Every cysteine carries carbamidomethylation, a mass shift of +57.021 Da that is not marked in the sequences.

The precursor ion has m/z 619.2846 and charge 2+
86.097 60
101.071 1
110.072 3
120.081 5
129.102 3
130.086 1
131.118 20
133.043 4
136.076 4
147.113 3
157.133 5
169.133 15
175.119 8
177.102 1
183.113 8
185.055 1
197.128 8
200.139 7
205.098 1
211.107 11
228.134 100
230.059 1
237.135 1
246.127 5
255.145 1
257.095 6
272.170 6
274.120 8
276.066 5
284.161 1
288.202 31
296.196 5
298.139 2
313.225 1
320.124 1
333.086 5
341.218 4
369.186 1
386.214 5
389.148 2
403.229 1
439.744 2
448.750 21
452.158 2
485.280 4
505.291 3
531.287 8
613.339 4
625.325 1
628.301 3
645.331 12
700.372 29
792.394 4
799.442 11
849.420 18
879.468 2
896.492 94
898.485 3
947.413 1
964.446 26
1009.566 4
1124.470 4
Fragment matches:
y1 +R: 175.119
y2 +L: 288.202
y3 +D: 403.229
y5 +GA: 531.287
y6 +N: 645.331
y7 +F: 792.394
y8 +G: 849.420
y9 +D: 964.446
y10 +C: 1124.470
b2 +LC: 274.120
b3 +D: 389.148
y6-NH3: 628.301
y9-NH3: 947.413
a2: 246.127
int DGF: 320.124
int CDG: 333.086
Imm-L/I: 86.097
Imm-F: 120.081
Imm-C(cam): 133.043
Leading candidate: LCDGFNGADLR, 99%
Theoretical neutral mass: 1236.5557 Da
Error: -0.9 ppm
Matched intensity: 33%
Bonds covered: 9 of 10
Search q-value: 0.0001
Protein match: 26S proteasome regulatory subunit (TGGT1_228210, A0A125YUA9)
Location: 344-354
Organism: Toxoplasma gondii
Order not shown by the fragments: G7-A8

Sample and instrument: Sample from Toxoplasma gondii GT1. Protease used: trypsin. Instrument = Q Exactive Plus.